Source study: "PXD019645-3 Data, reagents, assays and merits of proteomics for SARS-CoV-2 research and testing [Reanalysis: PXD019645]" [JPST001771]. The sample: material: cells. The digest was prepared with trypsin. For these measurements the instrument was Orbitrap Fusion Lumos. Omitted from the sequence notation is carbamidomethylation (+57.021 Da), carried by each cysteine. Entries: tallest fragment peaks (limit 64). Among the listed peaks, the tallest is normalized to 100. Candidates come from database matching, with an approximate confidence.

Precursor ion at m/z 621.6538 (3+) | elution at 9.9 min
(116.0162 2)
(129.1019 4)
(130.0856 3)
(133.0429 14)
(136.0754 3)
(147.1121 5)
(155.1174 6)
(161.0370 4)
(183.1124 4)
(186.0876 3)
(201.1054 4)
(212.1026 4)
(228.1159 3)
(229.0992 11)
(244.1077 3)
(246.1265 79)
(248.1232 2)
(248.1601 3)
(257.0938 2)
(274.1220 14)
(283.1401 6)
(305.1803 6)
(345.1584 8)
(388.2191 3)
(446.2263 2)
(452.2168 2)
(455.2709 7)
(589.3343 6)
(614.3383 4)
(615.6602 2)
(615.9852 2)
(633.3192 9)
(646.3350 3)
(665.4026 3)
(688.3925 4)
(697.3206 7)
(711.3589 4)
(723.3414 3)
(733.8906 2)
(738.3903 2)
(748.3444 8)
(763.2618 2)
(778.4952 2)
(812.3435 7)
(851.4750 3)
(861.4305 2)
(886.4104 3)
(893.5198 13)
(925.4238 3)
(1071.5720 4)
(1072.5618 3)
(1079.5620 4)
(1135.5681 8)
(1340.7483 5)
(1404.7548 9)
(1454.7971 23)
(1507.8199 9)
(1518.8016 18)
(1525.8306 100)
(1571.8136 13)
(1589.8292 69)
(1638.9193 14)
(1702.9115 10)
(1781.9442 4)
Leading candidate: CLANLRPLLDSGTM(+15.99)GTK (confident)
Modifications: oxidation on M14
Elemental formula: C77H135N23O26S2
Calculated mass: 1861.9390 Da
Bonds covered: 13 of 16
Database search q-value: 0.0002
Measured neutral mass: 1861.940 Da
Ion assignments:
* 129.1019 = y1-H2O
* 130.0856 = y1-NH3
* 133.0429 = a1
* 147.1121 = y1
* 186.0876 = internal AN
* 246.1265 = a2
* 248.1601 = y2
* 274.1220 = b2
* 305.1803 = y3
* 345.1584 = b3
* 388.2191 = y4-CH4SO
* 452.2168 = y4
* 455.2709 = internal ANLR
* 614.3383 = y12-CH4SO(2+)
* 615.9852 = parent-NH3(3+)
* 633.3192 = y7-CH4SO
* 646.3350 = y12(2+)
* 697.3206 = y7
* 711.3589 = b6-NH3
* 748.3444 = y8-CH4SO
* 812.3435 = y8
* 861.4305 = y9-CH4SO
* 925.4238 = y9
* 1071.5720 = y11-CH4SO
* 1135.5681 = y11
* 1340.7483 = y13-CH4SO
* 1404.7548 = y13
* 1454.7971 = y14-CH4SO
* 1518.8016 = y14
* 1525.8306 = y15-CH4SO
* 1571.8136 = y15-H2O
* 1589.8292 = y15
* 1638.9193 = y16-CH4SO
* 1702.9115 = y16